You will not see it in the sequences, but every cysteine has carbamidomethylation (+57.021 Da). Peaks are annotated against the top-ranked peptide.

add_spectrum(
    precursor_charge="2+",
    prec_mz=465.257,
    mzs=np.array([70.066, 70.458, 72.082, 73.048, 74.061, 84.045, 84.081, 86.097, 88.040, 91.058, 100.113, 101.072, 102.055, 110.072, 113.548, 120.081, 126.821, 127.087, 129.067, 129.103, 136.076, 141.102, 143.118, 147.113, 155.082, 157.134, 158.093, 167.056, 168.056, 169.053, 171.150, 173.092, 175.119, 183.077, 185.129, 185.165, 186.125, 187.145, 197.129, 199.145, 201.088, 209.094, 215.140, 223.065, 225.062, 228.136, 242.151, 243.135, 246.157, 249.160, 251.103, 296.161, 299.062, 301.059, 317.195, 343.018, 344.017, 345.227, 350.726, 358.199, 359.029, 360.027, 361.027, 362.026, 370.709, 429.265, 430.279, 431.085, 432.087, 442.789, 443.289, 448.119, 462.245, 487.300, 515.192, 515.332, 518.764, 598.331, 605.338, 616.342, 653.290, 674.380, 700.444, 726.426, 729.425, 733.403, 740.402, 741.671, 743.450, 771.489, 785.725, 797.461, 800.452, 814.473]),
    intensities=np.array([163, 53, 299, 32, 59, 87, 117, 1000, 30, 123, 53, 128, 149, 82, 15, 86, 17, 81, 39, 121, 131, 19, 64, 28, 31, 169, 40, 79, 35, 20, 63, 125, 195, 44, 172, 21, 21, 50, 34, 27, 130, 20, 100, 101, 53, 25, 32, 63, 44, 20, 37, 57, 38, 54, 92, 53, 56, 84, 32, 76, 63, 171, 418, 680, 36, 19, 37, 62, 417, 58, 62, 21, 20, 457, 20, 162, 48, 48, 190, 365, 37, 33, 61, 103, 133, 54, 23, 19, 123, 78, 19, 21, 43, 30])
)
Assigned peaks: 86.097 = imm. L/I, 487.300 = y5, 616.342 = y6, 175.119 = y1, 102.055 = a1, 729.425 = y7, 201.088 = b2, 173.092 = a2, 317.195 = y3, 84.045 = imm. E-H2O, 296.161 = b3-H2O, 598.331 = y6-H2O, 183.077 = b2-H2O, 246.157 = y2, 158.093 = y1-NH3, 430.279 = y4, 242.151 = int GLA
First choice: EALEGLAAR
Posterior probability: 0.99
PTMs: none
Formula: C39H68N12O14
Monoisotopic mass: 928.4978 Da
Share of listed intensity explained: 32%
Backbone bonds with an ion: 7 of 8
Measured neutral mass: 928.499 Da
Order not shown by the fragments: E1-A2

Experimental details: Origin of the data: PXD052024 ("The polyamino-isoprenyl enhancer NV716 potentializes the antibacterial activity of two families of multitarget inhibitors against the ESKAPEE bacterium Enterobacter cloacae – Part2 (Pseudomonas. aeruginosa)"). Sample source (organism): Pseudomonas aeruginosa BWHPSA046. Sample conditions: strain: PAO1; material: total cell lysate; extract: streptavidin enrichment of desthiobiotin-clicked proteins. Cleaved with trypsin. Source instrument: Q Exactive Plus. Fragments with a clear isotope pattern were recalculated as singly charged ions.